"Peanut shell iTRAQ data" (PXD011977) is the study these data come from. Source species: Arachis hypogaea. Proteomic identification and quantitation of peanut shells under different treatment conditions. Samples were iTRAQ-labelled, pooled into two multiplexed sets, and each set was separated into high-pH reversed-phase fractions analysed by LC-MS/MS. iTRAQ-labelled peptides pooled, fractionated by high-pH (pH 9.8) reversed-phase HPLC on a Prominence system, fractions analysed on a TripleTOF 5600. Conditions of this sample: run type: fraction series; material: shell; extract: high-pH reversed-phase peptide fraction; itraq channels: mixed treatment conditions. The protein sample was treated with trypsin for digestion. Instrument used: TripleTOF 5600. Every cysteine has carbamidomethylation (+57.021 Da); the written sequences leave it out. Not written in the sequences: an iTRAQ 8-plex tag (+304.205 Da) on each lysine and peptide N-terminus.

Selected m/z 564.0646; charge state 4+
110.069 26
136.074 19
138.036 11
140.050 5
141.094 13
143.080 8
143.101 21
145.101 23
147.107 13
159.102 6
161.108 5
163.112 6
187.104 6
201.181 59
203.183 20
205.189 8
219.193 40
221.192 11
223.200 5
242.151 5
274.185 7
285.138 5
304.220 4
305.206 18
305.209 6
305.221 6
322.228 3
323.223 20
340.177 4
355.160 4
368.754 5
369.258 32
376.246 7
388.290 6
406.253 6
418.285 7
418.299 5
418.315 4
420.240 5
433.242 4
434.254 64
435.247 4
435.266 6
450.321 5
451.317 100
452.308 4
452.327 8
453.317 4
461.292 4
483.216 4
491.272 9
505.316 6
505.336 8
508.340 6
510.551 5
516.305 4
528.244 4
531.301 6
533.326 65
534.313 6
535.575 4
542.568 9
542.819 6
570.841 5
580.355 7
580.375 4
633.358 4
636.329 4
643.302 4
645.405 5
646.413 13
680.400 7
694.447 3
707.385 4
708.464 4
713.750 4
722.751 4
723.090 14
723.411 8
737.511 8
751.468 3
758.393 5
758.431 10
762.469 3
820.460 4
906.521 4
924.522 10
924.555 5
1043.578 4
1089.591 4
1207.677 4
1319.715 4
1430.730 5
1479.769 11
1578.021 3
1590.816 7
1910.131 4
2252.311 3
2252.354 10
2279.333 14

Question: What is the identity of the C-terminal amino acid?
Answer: Lysine, written K.

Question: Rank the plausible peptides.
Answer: EVLQAAEFHSESGLK
Probability correct: 99%
Alternative assignments: none in contention

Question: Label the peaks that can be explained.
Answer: y1 at 451.317; y4 at 708.464; y6 at 924.522; y7++ at 531.301; y11 at 1479.769; b1 at 434.254; b2 at 533.326; b3 at 646.413; y5-NH3 at 820.460; y6-H2O at 906.521; y7-H2O at 1043.578; y9-H2O at 1319.715; y12-NH3 at 1590.816; a1 at 406.253; a2 at 505.336; H immonium at 110.069

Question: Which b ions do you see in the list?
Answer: b1, b2 and b3.